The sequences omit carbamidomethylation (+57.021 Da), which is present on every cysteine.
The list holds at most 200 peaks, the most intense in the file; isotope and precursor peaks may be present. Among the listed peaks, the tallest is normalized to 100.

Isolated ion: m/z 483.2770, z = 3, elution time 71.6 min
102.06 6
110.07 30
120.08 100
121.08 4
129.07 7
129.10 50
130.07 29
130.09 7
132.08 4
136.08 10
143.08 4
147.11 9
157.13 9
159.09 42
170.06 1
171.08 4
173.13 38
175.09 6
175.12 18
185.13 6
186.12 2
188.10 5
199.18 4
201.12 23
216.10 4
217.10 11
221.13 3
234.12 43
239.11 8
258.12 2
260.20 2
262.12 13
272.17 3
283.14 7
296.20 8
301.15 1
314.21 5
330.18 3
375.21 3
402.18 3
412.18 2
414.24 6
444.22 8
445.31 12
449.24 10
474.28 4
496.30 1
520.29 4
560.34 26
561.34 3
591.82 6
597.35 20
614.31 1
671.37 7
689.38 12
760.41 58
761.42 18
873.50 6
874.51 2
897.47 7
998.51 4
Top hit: NFLSLLAEN(deam)GKLK (almost certain)
Chemical formula: C66H110N16O20; Monoisotopic mass: 1446.8082 Da; Error: +0.6 ppm; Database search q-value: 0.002; Observed mass: 1446.809 Da
Fragment ions:
| m/z | ion |
|---|---|
| 102.06 | Imm-E |
| 120.08 | Imm-F |
| 121.08 | Imm-F+i |
| 129.10 | y1-H2O |
| 130.09 | y1-NH3 |
| 147.11 | y1 |
| 157.13 | internal-LA-CO |
| 173.13 | internal-LS-CO |
| 185.13 | internal-LA |
| 186.12 | internal-GK |
| 201.12 | internal-LS |
| 234.12 | a2 |
| 260.20 | y2 |
| 262.12 | b2 |
| 296.20 | internal-LSL-H2O |
| 301.15 | internal-N(deam)GK |
| 314.21 | internal-LSL |
| 375.21 | b3 |
| 414.24 | internal-N(deam)GKL |
| 444.22 | b4-H2O |
| 445.31 | y4 |
| 560.34 | y5 |
| 561.34 | y5+i |
| 671.37 | b6-NH3 |
| 689.38 | y6 |
| 760.41 | y7 |
| 761.42 | y7+i |
| 873.50 | y8 |

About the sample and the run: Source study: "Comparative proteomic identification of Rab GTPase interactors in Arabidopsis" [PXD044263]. Derived from Arabidopsis thaliana. Cleaved with trypsin. MS instrument: Q Exactive.